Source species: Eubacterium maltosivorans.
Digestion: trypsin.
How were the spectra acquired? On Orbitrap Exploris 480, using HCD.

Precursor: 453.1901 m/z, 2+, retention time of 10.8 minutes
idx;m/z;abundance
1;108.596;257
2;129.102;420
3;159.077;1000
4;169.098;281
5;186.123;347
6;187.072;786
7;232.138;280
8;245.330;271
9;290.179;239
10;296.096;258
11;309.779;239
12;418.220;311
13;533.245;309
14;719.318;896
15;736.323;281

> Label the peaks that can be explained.
232.14 (y2), 418.22 (y3), 533.25 (y4), 719.32 (y6), 187.07 (b2), 159.08 (a2)

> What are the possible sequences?
DAGEDWGR
Estimated confidence: 99%
Other contenders: none